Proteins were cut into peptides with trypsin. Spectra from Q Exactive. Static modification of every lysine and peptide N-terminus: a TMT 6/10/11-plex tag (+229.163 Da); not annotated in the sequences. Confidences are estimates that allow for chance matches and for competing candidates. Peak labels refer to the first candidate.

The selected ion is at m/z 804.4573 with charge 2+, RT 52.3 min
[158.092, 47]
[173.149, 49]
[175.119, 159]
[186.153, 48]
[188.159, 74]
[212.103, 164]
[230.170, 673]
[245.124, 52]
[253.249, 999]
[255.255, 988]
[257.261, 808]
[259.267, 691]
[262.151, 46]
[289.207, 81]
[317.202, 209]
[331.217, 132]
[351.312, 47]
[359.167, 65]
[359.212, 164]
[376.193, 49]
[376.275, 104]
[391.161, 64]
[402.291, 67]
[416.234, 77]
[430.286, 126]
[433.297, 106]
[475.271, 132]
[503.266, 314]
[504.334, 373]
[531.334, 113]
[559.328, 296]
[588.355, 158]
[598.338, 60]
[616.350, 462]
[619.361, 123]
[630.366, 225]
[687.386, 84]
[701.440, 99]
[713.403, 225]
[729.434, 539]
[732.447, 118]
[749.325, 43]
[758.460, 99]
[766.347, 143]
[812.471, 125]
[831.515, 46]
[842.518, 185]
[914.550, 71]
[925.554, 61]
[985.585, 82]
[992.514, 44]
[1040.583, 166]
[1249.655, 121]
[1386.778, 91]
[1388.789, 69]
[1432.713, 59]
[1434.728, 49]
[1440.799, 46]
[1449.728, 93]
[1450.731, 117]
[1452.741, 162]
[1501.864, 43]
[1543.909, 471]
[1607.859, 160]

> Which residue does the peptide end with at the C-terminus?
The residue is lysine (K).

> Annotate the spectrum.
376.275 [y(1)], 433.297 [y(2)], 504.334 [y(3)], 619.361 [y(4)], 732.447 [y(5)], 831.515 [y(6)], 317.202 [b(1)], 430.286 [b(2)], 559.328 [b(3)], 630.366 [b(4)], 914.550 [y(7)-CH4SO], 985.585 [y(8)-CH4SO], 713.403 [b(5)-CH4SO], 812.471 [b(6)-CH4SO], 925.554 [b(7)-CH4SO], 1040.583 [b(8)-CH4SO], 289.207 [a(1)], 402.291 [a(2)], 531.334 [a(3)], 230.170 [whole tag]

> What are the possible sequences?
SLEAM[Oxidation]VIDAGK
Probability: 99%

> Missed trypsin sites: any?
None present.